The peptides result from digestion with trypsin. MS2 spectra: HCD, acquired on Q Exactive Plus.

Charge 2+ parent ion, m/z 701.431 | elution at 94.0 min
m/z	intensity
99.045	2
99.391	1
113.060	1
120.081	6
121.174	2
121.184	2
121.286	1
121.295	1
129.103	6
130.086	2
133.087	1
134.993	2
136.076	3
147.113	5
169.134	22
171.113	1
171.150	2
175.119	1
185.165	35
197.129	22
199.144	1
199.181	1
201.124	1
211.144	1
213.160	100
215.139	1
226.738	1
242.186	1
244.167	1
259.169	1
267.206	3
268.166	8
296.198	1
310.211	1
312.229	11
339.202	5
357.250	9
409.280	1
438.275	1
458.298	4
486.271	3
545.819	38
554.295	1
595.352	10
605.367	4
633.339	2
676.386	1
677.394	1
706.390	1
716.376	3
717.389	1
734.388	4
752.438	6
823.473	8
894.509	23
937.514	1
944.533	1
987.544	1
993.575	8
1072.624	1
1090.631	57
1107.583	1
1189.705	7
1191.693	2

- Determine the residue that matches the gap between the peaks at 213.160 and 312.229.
  Gap: 99.069 | Match: valine (V) | Residue mass: 99.068

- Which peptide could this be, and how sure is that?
  LVVPVAAFFTPLK
Assignment confidence: 99%

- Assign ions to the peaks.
  b2: 213.16
y10: 1090.63
y10++: 545.82
a2: 185.17
y8: 894.51
internal VP-CO: 169.13
internal VP: 197.13
b3: 312.23
y11++: 595.35
y3: 357.25
y9: 993.58
internal PVA: 268.17
y7: 823.47
y11: 1189.71
y6: 752.44
y1-H2O: 129.10
Imm-F: 120.08
y1: 147.11
internal PVAA: 339.20
y4: 458.30
y5: 605.37
internal PVAAF: 486.27
internal PVAAFF: 633.34
y1-NH3: 130.09
internal VV-CO: 171.15
internal VV: 199.14
internal VA: 171.11
b4: 409.28
y10-H2O: 1072.62
internal PL: 211.14
y2-H2O: 242.19
internal VVP: 296.20

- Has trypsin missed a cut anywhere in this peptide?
  Missed cleavages: none.

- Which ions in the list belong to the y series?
  y1, y3, y4, y5, y6, y7, y8, y9, y10 and y11.

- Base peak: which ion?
  m/z 213.160, ion b2, the first 2 residues (LV), charge 1+.

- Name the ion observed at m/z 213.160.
  The peak at m/z 213.160 comes from b2, that is, the first 2 residues (LV), charge 1+.